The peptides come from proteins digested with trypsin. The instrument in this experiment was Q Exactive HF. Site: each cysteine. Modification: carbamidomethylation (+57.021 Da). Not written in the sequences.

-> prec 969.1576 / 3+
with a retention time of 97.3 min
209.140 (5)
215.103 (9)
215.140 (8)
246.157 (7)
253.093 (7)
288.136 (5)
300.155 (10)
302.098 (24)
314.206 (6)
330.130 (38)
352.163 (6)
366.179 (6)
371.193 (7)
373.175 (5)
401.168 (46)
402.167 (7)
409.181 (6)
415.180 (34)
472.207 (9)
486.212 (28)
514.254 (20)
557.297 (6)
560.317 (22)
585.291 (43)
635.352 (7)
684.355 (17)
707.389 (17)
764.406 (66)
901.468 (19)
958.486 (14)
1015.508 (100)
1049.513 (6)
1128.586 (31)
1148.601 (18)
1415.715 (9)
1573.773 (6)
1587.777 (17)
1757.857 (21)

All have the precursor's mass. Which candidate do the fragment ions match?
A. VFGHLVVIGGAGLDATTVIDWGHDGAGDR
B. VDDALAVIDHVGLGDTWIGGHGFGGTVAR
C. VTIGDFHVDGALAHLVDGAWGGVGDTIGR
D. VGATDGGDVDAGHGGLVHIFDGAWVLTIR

Best fit: B

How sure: very strong, 99%
Fragment matches: b2 215.103; y2 246.157; int DH 253.093; int TW 288.136; int DAL 300.155; int DDA 302.098; b3 330.130; int DHV 352.163; int IDH 366.179; int DALA 371.193; a4 373.175; b4 401.168; int DHVG 409.181; int DDAL 415.180; b5 514.254; a6 557.297; y6 560.317; b6 585.291; b7 684.355; y7 707.389; y8 764.406; y9 901.468; y10 958.486; y11 1015.508; b10 1049.513; y12 1128.586; b11 1148.601; y14 1415.715; b16-H2O 1573.773; y16 1587.777; y18 1757.857